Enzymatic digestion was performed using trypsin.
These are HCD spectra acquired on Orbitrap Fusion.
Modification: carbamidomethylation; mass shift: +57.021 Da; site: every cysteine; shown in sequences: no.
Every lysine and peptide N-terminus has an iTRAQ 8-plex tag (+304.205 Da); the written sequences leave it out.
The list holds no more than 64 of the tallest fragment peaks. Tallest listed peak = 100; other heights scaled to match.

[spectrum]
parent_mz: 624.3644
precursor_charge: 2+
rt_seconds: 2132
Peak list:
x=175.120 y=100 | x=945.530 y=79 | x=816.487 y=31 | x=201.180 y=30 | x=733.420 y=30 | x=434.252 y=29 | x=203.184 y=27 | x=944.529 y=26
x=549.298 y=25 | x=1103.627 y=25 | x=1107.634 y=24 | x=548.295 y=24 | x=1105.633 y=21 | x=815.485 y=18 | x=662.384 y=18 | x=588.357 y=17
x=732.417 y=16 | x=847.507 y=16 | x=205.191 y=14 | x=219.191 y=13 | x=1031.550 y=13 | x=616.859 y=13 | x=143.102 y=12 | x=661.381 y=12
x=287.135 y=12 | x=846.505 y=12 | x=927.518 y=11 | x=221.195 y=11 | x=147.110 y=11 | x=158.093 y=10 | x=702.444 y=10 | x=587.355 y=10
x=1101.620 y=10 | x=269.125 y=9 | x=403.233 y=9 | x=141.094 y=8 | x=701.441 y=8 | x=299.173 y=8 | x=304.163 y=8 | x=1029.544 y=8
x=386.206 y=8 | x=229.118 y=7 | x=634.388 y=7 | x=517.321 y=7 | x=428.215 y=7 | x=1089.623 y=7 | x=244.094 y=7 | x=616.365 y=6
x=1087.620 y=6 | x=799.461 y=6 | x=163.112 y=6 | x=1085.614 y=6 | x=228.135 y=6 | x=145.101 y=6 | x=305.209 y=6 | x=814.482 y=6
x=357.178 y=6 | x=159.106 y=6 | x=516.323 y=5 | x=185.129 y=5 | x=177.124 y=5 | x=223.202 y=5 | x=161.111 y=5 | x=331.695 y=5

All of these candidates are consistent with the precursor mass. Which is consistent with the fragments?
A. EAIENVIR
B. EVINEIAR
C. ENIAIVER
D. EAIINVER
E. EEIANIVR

Option C. Matched b and y fragment ions: 3 for A, 3 for B, 10 for C, 5 for D and 3 for E.

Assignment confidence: very high
Peak identities:
158.09 y1-NH3
175.12 y1
287.14 y2-NH3
299.17 internal-NIA
304.16 y2
386.21 y3-NH3
403.23 y3
434.25 b1
516.32 y4
548.30 b2
587.36 y5
661.38 b3
732.42 b4
814.48 y7